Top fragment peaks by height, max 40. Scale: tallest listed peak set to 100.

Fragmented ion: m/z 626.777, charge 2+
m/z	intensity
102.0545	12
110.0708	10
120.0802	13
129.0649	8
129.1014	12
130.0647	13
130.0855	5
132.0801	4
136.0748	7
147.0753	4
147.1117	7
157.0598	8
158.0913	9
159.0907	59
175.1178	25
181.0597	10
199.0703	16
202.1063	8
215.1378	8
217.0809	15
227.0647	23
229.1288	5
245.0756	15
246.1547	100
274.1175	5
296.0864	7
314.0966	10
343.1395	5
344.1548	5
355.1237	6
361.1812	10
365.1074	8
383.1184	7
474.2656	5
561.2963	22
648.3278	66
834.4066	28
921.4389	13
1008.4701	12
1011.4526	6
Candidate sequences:
1. EDSSWSSLDAR 0.99
Mods: none
Elemental formula: C51H77N15O22
Calculated mass: 1251.5368 Da
Cleavages seen: 9 of 10
Organism: Homo sapiens
Residues whose order the peaks leave open: E1-D2
Marked peaks: 246.1547 y2 | 648.3278 y6 | 159.0907 imm(W) | 834.4066 y7 | 175.1178 y1 | 227.0647 b2-H2O | 561.2963 y5 | 245.0756 b2 | 217.0809 a2 | 921.4389 y8 | 1008.4701 y9 | 102.0545 a1 | 314.0966 b3-H2O | 361.1812 y3 | 158.0913 y1-NH3 | 344.1548 y3-NH3 | 229.1288 y2-NH3 | 474.2656 y4 | 274.1175 int. SW

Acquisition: Organism of origin: Homo sapiens. Conditions of this sample: clinical group: histologically normal; time: adult; material: platelets; extract: basic reversed-phase peptide fractionation; method: basic reversed-phase fractionation, LTQ Orbitrap Velos; fraction: 13. Protease used: trypsin. Fragmentation = HCD.